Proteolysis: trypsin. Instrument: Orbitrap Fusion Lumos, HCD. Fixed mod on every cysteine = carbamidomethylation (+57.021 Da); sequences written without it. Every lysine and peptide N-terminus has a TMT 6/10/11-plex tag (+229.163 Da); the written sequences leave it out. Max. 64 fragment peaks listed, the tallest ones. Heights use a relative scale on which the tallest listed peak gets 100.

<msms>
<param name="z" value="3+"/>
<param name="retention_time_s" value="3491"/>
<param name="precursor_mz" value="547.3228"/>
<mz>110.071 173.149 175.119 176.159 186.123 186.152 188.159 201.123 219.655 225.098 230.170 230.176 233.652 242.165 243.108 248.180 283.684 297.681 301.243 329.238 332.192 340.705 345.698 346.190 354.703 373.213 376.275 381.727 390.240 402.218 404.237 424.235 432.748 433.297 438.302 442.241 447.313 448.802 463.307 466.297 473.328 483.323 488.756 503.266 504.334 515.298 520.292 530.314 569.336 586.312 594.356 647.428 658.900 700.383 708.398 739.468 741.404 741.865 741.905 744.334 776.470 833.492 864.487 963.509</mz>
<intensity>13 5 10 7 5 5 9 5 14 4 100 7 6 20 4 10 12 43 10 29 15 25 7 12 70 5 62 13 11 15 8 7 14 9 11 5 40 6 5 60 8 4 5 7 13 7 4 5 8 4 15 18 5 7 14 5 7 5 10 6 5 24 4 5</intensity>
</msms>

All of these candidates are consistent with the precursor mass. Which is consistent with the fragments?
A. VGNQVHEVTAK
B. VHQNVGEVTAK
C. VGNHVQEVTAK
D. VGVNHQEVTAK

B, which is VHQNVGEVTAK.

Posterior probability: 99%
Explained peaks: 110.07 is immonium H; 201.12 is VT internal; 230.17 is cleaved tag; 233.65 is b2^2; 243.11 is QN internal; 297.68 is b3^2; 301.24 is a1; 329.24 is b1; 345.70 is b4-H2O^2; 346.19 is b4-NH3^2; 354.70 is b4^2; 376.28 is y1; 404.24 is b5^2; 424.24 is b6-NH3^2; 432.75 is b6^2; 438.30 is a2; 447.31 is y2; 466.30 is b2; 488.76 is b7-NH3^2; 594.36 is b3; 647.43 is y4; 708.40 is b4; 776.47 is y5; 833.49 is y6; 864.49 is b6